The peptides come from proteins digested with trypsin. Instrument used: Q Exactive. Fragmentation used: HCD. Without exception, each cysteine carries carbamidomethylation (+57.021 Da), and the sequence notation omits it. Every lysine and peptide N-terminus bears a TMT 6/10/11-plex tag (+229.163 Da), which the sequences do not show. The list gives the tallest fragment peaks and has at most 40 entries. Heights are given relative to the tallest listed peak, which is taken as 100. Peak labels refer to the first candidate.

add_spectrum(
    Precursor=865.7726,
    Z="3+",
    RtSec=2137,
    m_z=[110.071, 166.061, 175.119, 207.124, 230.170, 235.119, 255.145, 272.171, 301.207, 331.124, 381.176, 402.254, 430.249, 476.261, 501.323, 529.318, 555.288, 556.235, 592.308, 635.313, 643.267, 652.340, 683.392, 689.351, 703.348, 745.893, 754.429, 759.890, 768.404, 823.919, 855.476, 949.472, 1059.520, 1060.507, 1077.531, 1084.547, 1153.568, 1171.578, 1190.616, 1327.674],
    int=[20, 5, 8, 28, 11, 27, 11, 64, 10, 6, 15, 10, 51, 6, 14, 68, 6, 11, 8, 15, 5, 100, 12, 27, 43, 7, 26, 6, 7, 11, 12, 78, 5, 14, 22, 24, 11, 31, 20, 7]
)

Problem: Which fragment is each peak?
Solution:
| m/z | ion |
|---|---|
| 175.119 | y1 +R |
| 272.171 | y2 +P |
| 555.288 | y5 +PGE |
| 652.340 | y6 +P |
| 949.472 | y9 +PAE |
| 1077.531 | y10 +Q |
| 1190.616 | y11 +L |
| 1327.674 | y12 +H |
| 301.207 | b1 +A |
| 430.249 | b2 +E |
| 529.318 | b3 +V |
| 683.392 | b5 +PG |
| 754.429 | b6 +A |
| 855.476 | b7 +T |
| 1084.547 | b10 +GGD |
| 1171.578 | b11 +S |
| 703.348 | b13(2+) +PH |
| 759.890 | b14(2+) +L |
| 823.919 | b15(2+) +Q |
| 255.145 | y2-NH3 |
| 635.313 | y6-NH3 |
| 1059.520 | y10-H2O |
| 1060.507 | y10-NH3 |
| 1153.568 | b11-H2O |
| 402.254 | a2 |
| 501.323 | a3 |
| 207.124 | internal-PH-CO |
| 235.119 | internal-PH |
| 331.124 | internal-TGGD |
| 381.176 | internal-EPPG |
| 476.261 | internal-PHLQ |
| 110.071 | H immonium |
| 230.170 | whole tag |

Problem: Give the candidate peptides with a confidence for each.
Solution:
* AEVPGATGGDSPHLQPAEPPGEPR | 99%

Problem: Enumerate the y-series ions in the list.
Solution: y1, y2, y5, y6, y9, y10, y11 and y12.

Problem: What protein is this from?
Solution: Myelin expression factor 2 (MYEF2, Q9P2K5), residues 7 to 30.

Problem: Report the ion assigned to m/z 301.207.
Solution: m/z 301.207 is assigned as b1, that is, the first residue (A), charge 1+.